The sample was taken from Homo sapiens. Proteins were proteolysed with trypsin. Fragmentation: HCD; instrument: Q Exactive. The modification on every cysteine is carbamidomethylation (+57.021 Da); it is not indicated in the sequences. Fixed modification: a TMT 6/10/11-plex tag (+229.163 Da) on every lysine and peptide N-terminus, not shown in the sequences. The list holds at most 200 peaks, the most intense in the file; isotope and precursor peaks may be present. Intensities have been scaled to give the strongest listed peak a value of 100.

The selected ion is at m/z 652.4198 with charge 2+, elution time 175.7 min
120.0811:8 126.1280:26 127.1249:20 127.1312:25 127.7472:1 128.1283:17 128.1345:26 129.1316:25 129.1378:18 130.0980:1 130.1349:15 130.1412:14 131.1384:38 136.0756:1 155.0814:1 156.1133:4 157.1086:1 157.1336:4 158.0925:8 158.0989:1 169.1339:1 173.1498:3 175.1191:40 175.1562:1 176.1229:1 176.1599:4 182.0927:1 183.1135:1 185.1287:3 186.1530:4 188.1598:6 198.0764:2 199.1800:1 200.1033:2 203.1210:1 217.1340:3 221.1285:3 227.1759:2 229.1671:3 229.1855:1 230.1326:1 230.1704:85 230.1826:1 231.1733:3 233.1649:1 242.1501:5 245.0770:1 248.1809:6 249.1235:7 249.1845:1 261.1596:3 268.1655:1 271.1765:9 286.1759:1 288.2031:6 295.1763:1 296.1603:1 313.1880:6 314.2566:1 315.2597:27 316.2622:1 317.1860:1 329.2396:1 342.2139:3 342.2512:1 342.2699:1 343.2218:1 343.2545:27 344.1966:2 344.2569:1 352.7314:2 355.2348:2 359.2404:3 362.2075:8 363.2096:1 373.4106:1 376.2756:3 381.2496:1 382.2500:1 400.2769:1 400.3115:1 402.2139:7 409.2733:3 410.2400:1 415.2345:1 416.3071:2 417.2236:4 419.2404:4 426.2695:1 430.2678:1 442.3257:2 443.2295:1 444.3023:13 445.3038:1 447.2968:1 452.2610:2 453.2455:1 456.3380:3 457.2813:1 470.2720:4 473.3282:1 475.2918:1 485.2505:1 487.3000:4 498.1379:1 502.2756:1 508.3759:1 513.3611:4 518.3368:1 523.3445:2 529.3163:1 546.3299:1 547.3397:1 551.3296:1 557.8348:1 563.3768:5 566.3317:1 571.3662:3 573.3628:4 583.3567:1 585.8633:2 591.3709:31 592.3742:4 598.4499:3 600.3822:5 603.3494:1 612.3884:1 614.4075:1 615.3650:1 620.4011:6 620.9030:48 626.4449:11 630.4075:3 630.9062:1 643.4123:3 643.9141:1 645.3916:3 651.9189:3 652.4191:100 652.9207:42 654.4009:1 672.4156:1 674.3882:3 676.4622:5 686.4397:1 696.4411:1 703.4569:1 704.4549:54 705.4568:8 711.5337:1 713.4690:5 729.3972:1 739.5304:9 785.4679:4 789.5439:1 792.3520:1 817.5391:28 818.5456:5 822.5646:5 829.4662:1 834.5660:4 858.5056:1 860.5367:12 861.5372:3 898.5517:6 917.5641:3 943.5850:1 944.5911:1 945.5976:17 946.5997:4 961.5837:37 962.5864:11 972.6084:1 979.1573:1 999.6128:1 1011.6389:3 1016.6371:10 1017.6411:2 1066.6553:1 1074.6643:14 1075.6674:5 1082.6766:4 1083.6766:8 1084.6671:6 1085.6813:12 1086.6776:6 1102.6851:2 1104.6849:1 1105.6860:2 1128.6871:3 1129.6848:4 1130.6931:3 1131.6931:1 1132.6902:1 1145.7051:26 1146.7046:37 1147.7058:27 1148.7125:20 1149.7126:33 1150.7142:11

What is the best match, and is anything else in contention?
ITFLLQAIR (prob. 0.99)

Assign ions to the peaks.
175.1191 y1 +R, 288.2031 y2 +I, 359.2404 y3 +A, 487.3000 y4 +Q, 600.3822 y5 +L, 713.4690 y6 +L, 860.5367 y7 +F, 961.5837 y8 +T, 343.2545 b1 +I, 444.3023 b2 +T, 591.3709 b3 +F, 704.4549 b4 +L, 817.5391 b5 +L, 945.5976 b6 +Q, 1016.6371 b7 +A, 157.1086 y1-H2O, 158.0925 y1-NH3, 271.1765 y2-NH3, 342.2139 y3-NH3, 470.2720 y4-NH3, 583.3567 y5-NH3, 696.4411 y6-NH3, 573.3628 b3-H2O, 686.4397 b4-H2O, 999.6128 b7-NH3, 315.2597 a1, 416.3071 a2, 563.3768 a3, 676.4622 a4, 789.5439 a5, 643.4123 parent-H2O++, 652.4191 parent++, 157.1336 int(AI-CO), 185.1287 int(AI), 199.1800 int(LL-CO), 200.1033 int(QA), 221.1285 int(TF-CO), 227.1759 int(LL), 233.1649 int(FL-CO), 242.1501 int(LQ), 249.1235 int(TF), 261.1596 int(FL), 313.1880 int(LQA), 344.1966 int(TFL-H2O), 355.2348 int(LLQ), 362.2075 int(TFL), 426.2695 int(LLQA), 475.2918 int(TFLL), 120.0811 F immonium, 230.1704 tag ion, 126.1280 reporter ion, 127.1249 reporter ion, 127.1312 reporter ion, 128.1283 reporter ion, 128.1345 reporter ion, 129.1316 reporter ion, 129.1378 reporter ion, 130.1349 reporter ion, 130.1412 reporter ion, 131.1384 reporter ion, 176.1229 y1 13C, 231.1733 tag ion 13C, 316.2622 a1 13C, 344.2569 b1 13C, 363.2096 int(TFL) 13C, 445.3038 b2 13C, 592.3742 b3 13C, 643.9141 parent-H2O++ 13C, 652.9207 parent++ 13C, 705.4568 b4 13C, 818.5456 b5 13C, 861.5372 y7 13C, 946.5997 b6 13C, 962.5864 y8 13C, 1017.6411 b7 13C

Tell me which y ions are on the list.
y1, y2, y3, y4, y5, y6, y7 and y8.

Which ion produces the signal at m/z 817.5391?
For m/z 817.5391, the assignment is b5: the first 5 residues (ITFLL), charge 1+.